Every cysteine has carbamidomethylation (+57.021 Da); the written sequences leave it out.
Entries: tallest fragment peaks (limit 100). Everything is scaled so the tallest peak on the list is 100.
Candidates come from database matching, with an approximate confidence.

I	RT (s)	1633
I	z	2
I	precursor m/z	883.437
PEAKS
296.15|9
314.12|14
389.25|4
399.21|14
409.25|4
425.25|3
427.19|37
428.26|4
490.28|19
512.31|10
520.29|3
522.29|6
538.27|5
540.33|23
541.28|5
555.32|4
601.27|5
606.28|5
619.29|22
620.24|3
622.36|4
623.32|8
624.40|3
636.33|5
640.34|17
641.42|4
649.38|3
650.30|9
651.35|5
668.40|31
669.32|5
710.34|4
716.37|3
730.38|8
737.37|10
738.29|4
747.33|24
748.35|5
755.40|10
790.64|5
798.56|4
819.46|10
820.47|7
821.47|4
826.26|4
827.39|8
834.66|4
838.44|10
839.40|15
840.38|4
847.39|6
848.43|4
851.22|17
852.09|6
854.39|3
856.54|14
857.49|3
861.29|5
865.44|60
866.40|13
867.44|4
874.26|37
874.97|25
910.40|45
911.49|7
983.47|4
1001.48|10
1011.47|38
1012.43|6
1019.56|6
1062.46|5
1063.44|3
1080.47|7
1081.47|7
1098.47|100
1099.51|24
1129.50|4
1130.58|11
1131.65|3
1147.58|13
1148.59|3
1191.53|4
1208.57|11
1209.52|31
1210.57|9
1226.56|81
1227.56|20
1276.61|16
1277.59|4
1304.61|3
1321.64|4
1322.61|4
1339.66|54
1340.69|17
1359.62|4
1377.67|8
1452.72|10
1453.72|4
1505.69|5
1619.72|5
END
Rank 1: PSEIIQSTYQETQNK, high, 99%
Modified residues: none
Molecular formula: C75H120N20O29
Theoretical neutral mass: 1764.8530 Da
Intensity explained: 78%
Bonds covered: 12 of 14
Observed mass: 1764.859 Da
Cleavage: one end was not made by the enzyme
Order taken from the database: P1-E3
Ions assigned:
m/z 296.15: b3-H2O
m/z 314.12: b3
m/z 389.25: y3
m/z 399.21: a4
m/z 409.25: b4-H2O
m/z 427.19: b4
m/z 428.26: b4 iso1
m/z 490.28: y4
m/z 512.31: a5
m/z 522.29: b5-H2O
m/z 540.33: b5
m/z 541.28: b5 iso1
m/z 601.27: y5-H2O
m/z 619.29: y5
m/z 620.24: y5 iso1
m/z 640.34: a6
m/z 650.30: b6-H2O
m/z 668.40: b6
m/z 669.32: b6 iso1
m/z 730.38: y6-NH3
m/z 737.37: b7-H2O
m/z 747.33: y6
m/z 748.35: y6 iso1
m/z 755.40: b7
m/z 838.44: b8-H2O
m/z 839.40: b8-NH3
m/z 840.38: b8-NH3 iso1
m/z 856.54: b8
m/z 857.49: b8 iso1
m/z 874.26: precursor-H2O^2+
m/z 910.40: y7
m/z 911.49: y7 iso1
m/z 1001.48: b9-H2O
m/z 1011.47: y8
m/z 1012.43: y8 iso1
m/z 1019.56: b9
m/z 1080.47: y9-H2O
m/z 1081.47: y9-NH3
m/z 1098.47: y9
m/z 1099.51: y9 iso1
m/z 1129.50: b10-H2O
m/z 1130.58: b10-NH3
m/z 1131.65: b10-NH3 iso1
m/z 1147.58: b10
m/z 1148.59: b10 iso1
m/z 1208.57: y10-H2O
m/z 1209.52: y10-NH3
m/z 1210.57: y10-NH3 iso1
m/z 1226.56: y10
m/z 1227.56: y10 iso1
m/z 1276.61: b11
m/z 1277.59: b11 iso1
m/z 1321.64: y11-H2O
m/z 1322.61: y11-NH3
m/z 1339.66: y11
m/z 1340.69: y11 iso1
m/z 1359.62: b12-H2O
m/z 1377.67: b12
m/z 1452.72: y12
m/z 1453.72: y12 iso1
m/z 1505.69: b13
m/z 1619.72: b14

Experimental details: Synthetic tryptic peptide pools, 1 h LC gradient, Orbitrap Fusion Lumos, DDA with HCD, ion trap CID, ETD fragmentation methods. Sample details: run type: standard; material: synthetic tryptic peptide pool. Fragment ions were generated by CID. Fragment tolerance: 0.5 m/z. Sample: chemically synthesised peptides.